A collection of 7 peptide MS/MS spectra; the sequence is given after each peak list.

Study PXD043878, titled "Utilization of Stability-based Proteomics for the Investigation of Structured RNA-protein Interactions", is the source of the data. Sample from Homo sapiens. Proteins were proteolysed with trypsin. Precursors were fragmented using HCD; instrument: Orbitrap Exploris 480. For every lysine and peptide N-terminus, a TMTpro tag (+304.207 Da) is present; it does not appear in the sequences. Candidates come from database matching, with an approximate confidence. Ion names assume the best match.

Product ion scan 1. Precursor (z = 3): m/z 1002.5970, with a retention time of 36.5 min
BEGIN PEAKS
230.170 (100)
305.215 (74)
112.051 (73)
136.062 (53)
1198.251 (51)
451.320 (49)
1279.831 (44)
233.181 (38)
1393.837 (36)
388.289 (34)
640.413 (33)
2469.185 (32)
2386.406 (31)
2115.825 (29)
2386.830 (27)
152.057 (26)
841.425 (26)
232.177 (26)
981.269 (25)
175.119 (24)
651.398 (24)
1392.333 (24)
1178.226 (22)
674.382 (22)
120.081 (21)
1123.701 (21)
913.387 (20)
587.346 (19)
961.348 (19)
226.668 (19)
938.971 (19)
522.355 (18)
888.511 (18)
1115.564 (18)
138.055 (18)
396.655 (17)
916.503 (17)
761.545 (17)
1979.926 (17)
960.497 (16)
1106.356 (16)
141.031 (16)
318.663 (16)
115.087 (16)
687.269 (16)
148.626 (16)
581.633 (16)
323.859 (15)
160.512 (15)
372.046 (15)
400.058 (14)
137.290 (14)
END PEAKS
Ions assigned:
  451.32 y1 +K
  522.36 y2 +A
  651.40 y3 +E
  1279.83 y6 +PKV
  640.41 y6²⁺
  1178.23 y14²⁺
  587.35 b3-CH4SO
  674.38 b4-CH4SO
  916.50 b6-CH4SO
  981.27 precursor-CH4SO³⁺
  305.22 intact tag
Peptide: M[+15.9949]QASIEKGGSLPKVEAK
Confidence: 90%
Also possible: none close
Intensity explained: 25% | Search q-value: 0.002

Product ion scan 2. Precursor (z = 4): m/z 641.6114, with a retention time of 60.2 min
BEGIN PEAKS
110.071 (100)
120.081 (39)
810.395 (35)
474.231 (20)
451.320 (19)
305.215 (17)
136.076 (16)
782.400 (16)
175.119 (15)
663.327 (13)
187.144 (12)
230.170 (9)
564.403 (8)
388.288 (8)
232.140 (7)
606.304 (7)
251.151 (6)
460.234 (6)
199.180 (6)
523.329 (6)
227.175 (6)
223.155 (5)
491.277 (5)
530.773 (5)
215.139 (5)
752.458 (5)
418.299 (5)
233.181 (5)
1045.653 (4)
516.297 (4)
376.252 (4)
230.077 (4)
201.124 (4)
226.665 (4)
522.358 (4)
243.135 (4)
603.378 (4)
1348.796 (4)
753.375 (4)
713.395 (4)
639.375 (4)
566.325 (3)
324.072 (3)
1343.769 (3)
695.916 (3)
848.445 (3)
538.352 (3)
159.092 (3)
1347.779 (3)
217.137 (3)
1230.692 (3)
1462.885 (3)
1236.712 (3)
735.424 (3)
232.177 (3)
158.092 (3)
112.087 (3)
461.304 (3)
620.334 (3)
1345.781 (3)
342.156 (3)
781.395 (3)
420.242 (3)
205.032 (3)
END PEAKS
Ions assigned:
  175.12 y1 +R
  516.30 y4 +PMI
  1045.65 y6 +PK
  523.33 y6²⁺
  639.38 y8²⁺ +MT
  695.92 y9²⁺ +L
  752.46 y10²⁺ +L
  376.25 b1 +A
  491.28 b2 +D
  606.30 b3 +D
  663.33 b4 +G
  810.40 b5 +F
  474.23 b6²⁺ +H
  530.77 b7²⁺ +L
  158.09 y1-NH3
  782.40 a5
  199.18 int(LL-CO)
  223.16 int(HL-CO)
  227.18 int(LL)
  251.15 int(HL)
  342.16 int(GFH)
  110.07 imm. H
  112.09 imm. R-NH3
  120.08 imm. F
  305.22 intact tag
Peptide: ADDGFHLLLMTPKPMIR
Confidence: 99%
Also possible: none close
Intensity explained: 64% | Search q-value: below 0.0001

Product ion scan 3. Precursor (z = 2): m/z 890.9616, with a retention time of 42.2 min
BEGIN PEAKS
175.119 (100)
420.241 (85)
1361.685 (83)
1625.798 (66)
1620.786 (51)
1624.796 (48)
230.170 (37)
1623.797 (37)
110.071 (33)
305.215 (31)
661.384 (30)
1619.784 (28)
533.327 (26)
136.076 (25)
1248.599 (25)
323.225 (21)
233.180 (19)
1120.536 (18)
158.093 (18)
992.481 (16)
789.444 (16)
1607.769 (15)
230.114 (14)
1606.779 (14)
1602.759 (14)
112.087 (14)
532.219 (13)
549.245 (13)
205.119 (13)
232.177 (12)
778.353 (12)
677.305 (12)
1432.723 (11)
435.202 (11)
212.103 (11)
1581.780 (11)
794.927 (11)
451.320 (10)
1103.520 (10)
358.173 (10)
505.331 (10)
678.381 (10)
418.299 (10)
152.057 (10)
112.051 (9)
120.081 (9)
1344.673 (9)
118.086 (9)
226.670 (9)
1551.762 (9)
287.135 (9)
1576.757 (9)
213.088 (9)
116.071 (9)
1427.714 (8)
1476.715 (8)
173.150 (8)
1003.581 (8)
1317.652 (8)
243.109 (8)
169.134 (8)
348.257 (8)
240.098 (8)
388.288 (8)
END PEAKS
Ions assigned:
  175.12 y1 +R
  435.20 y3 +ME
  549.25 y4 +N
  677.31 y5 +Q
  778.35 y6 +T
  992.48 y8 +TL
  1120.54 y9 +Q
  1248.60 y10 +Q
  1361.69 y11 +I
  420.24 b1 +D
  533.33 b2 +I
  661.38 b3 +Q
  789.44 b4 +Q
  1003.58 b6 +TL
  158.09 y1-NH3
  287.14 y2-NH3
  532.22 y4-NH3
  1103.52 y9-NH3
  505.33 a2
  212.10 int(QT-H2O)
  230.11 int(QT)
  243.11 int(QN)
  358.17 int(QQT)
  112.09 imm. R-NH3
  305.22 intact tag
Peptide: DIQQTLTQNMER
Confidence: 99%
Also possible: none close
Intensity explained: 48% | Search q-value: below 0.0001

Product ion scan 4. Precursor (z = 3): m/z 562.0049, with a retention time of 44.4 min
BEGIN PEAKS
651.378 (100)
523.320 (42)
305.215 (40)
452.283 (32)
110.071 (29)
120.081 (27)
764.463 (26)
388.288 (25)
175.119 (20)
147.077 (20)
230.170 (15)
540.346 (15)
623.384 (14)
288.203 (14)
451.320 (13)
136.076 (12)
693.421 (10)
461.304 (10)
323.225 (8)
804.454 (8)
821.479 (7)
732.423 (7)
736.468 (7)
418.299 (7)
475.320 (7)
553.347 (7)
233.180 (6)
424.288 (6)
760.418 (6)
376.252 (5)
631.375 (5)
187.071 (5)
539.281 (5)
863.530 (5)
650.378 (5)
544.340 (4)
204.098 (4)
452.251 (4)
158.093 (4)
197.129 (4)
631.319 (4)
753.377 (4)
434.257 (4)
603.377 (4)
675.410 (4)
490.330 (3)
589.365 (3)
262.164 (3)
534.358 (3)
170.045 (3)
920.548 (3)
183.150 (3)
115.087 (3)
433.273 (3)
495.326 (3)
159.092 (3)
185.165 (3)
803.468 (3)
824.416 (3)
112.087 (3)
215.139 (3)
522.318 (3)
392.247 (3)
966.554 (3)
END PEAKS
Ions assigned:
  147.08 y1 +Q
  204.10 y2 +G
  693.42 y4 +KG
  821.48 y5 +Q
  920.55 y6 +V
  452.28 b1 +F
  523.32 b2 +A
  651.38 b3 +Q
  764.46 b4 +I
  863.53 b5 +V
  187.07 y2-NH3
  675.41 y4-H2O
  804.45 y5-NH3
  424.29 a1
  495.33 a2
  623.38 a3
  736.47 a4
  490.33 int(KG)
  120.08 imm. F
  305.22 intact tag
Peptide: FAQIVQKGGQ
Confidence: 99%
Also possible: none close
Intensity explained: 55% | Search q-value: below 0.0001

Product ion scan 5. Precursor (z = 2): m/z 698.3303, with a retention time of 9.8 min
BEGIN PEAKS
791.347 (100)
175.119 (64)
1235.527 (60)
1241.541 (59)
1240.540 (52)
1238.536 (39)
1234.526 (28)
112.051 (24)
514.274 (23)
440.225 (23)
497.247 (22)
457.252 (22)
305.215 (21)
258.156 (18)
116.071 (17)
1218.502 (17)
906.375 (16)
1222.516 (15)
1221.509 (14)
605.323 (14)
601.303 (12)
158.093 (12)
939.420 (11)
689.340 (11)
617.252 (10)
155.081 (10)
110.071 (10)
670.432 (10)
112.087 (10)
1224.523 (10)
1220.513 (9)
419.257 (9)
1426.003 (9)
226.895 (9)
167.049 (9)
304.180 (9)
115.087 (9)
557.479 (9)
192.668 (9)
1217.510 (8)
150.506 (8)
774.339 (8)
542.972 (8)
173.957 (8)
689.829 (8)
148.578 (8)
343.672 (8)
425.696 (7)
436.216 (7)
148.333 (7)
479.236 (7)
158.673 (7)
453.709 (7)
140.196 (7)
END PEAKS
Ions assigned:
  175.12 y1 +R
  457.25 y4 +PGQ
  514.27 y5 +G
  601.30 y6 +S
  791.35 y8 +CS
  906.38 y9 +D
  419.26 b1 +N
  605.32 b3 +AD
  939.42 b7
  158.09 y1-NH3
  440.23 y4-NH3
  497.25 y5-NH3
  112.09 imm. R-NH3
  305.22 intact tag
Peptide: NADCSSGPGQR
Confidence: 99%
Also possible: none close
Intensity explained: 38% | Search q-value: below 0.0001

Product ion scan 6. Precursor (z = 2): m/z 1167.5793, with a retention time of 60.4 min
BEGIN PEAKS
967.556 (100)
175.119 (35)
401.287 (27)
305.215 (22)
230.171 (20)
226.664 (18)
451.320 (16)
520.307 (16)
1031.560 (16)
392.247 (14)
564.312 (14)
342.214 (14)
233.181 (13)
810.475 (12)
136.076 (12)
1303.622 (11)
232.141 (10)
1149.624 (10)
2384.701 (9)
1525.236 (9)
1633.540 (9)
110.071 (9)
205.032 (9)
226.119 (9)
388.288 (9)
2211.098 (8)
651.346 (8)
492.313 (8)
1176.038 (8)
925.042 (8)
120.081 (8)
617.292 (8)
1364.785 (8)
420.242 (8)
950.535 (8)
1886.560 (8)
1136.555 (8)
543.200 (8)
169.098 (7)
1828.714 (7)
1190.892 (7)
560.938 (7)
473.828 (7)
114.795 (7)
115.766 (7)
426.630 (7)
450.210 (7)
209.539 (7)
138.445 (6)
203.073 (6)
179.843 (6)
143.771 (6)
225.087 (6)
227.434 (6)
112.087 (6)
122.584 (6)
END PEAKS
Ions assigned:
  175.12 y1 +R
  401.29 y3 +LL
  1031.56 y9
  392.25 b1 +S
  520.31 b2 +Q
  651.35 b3 +M
  1303.62 b9
  967.56 y9-CH4SO
  492.31 a2
  112.09 imm. R-NH3
  120.08 imm. F
  305.22 intact tag
Peptide: SQMTTSFTDPAISM[+15.9949]DLLR
Confidence: 90%
Also possible: none close
Intensity explained: 41% | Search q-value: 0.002

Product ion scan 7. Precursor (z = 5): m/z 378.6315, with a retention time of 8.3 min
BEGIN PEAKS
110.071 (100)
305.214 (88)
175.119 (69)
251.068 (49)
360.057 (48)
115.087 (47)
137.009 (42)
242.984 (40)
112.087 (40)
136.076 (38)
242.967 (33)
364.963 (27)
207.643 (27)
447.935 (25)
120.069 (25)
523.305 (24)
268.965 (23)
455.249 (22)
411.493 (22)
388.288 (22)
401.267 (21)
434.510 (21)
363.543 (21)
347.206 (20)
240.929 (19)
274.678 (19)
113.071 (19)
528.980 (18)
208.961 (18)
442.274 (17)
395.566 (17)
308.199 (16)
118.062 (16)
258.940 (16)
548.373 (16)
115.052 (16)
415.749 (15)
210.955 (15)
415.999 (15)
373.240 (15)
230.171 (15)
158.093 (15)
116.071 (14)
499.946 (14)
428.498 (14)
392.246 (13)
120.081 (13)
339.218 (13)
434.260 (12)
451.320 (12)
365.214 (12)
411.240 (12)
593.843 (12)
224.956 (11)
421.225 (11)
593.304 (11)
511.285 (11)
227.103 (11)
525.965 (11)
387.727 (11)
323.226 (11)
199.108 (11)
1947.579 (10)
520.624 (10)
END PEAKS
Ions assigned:
  451.32 y1 +K
  548.37 y2 +P
  401.27 y4²⁺ +PR
  392.25 b1 +S
  274.68 b2²⁺ +R
  387.73 b4²⁺ +PE
  363.54 b7³⁺ +TGR
  112.09 imm. R-NH3
  305.21 intact tag
Peptide: SRPETGRPRPK
Confidence: 90%
Also possible: none close
Intensity explained: 17% | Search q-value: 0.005